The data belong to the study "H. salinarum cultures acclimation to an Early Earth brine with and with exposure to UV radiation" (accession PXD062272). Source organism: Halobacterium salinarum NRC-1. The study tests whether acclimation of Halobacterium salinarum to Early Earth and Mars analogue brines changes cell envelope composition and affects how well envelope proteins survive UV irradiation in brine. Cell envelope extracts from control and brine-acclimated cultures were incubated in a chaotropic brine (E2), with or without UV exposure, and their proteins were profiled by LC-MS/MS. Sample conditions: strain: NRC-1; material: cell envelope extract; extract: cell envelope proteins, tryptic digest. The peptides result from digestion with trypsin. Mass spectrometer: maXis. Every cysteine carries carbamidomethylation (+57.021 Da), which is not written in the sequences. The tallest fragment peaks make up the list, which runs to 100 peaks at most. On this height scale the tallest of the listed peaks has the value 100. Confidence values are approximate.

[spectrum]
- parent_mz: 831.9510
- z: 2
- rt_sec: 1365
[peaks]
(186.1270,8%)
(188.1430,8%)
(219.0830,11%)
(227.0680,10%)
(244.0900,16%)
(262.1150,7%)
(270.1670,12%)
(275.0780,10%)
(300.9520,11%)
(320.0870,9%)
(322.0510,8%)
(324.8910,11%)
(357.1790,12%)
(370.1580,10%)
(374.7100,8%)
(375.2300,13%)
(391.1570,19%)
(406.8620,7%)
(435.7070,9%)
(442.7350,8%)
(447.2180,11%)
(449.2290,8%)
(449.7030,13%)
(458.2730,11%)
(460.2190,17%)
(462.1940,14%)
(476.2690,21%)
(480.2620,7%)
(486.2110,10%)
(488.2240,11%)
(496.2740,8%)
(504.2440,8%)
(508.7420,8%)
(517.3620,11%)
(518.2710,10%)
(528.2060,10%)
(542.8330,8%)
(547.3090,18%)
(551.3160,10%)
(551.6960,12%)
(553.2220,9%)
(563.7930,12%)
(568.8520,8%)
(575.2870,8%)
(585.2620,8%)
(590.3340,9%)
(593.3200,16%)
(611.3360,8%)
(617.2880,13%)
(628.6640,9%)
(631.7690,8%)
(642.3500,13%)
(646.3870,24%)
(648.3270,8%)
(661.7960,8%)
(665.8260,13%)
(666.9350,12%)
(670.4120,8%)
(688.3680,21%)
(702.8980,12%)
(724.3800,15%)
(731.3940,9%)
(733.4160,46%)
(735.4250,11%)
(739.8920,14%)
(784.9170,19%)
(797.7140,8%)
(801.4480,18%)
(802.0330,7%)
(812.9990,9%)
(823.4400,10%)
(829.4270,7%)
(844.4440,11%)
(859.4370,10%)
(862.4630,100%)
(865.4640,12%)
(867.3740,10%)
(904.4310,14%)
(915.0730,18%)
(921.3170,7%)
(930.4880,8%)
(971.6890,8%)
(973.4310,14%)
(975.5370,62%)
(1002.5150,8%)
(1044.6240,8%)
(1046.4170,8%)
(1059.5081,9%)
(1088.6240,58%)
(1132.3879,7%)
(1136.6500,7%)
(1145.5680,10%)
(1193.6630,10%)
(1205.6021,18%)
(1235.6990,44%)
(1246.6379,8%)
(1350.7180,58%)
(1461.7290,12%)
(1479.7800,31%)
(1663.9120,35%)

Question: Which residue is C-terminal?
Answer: Arginine (R).

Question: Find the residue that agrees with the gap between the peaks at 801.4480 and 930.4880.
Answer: Observed 129.0400, residue mass 129.0426, matched to glutamate (E).

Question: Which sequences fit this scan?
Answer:
#1 AIQDFLLESVATTVR 99%

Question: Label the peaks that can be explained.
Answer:
mz,ion
862.46,y8+
975.54,y9+
1350.72,y12+
1088.62,y10+
733.42,y7+
1235.70,y11+
646.39,y6+
688.37,b6+
391.16,int(QDF)
547.31,y5+
801.45,b7+
739.89,y13++
375.23,y3+
1461.73,y13-NH3+
458.27,y4-H2O+
844.44,y8-H2O+
823.44,precursor-NH3++
731.39,y13-NH3++
504.24,int(IQDF)
930.49,b8+
575.29,b5+

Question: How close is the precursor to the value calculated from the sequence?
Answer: Error in ppm: -6.8 (calculated m/z 831.9567).

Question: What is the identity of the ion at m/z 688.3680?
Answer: The m/z 688.3680 peak is b6+, meaning the first 6 residues (AIQDFL), charge 1+.

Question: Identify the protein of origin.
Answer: Na+/H+ antiporter (nhaC1, Q9HS26), residues 375 to 389.